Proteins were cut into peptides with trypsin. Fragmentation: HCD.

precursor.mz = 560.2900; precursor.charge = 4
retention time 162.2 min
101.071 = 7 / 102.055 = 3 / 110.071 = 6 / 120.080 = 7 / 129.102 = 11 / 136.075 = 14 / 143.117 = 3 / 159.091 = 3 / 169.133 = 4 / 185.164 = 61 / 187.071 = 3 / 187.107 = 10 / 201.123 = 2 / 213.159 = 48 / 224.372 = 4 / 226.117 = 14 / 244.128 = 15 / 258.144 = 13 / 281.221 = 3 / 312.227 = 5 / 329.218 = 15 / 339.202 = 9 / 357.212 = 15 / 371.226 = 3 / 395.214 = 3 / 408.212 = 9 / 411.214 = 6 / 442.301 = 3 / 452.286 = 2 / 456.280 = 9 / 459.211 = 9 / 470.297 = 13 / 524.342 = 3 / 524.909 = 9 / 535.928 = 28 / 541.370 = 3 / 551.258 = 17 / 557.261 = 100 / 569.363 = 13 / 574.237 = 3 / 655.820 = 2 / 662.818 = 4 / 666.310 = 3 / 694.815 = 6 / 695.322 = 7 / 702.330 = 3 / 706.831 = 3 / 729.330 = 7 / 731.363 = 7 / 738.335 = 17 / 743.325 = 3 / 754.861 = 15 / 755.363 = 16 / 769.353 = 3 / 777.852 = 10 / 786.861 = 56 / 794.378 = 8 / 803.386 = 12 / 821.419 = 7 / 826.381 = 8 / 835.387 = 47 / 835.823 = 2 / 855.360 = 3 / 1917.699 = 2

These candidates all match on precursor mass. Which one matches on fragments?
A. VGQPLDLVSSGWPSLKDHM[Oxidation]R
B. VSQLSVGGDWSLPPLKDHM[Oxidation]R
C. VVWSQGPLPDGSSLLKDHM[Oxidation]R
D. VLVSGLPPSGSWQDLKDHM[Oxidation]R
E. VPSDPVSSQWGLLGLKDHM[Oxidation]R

Result: D, VLVSGLPPSGSWQDLKDHM[Oxidation]R.

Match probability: 0.90
Ion assignments:
557.261,y14+++
185.164,a2
786.861,y13++
213.159,b2
835.387,y14++
738.335,y12++
755.363,y13-CH4SO++ iso1
754.861,y13-CH4SO++
244.128,internal-KD
357.212,internal-DLK
569.363,b6
258.144,internal-SGL
803.386,y14-CH4SO++
777.852,y13-H2O++
187.107,internal-VS
456.280,b5
408.212,y6++
459.211,y3
524.909,y13+++
826.381,y14-H2O++
101.071,immonium Q
729.330,y12-H2O++
695.322,y11++ iso1
110.071,immonium H
694.815,y11++
312.227,b3
662.818,y11-CH4SO++
574.237,y4
159.091,immonium W
666.310,y10++
395.214,y3-CH4SO
541.370,a6
702.330,y5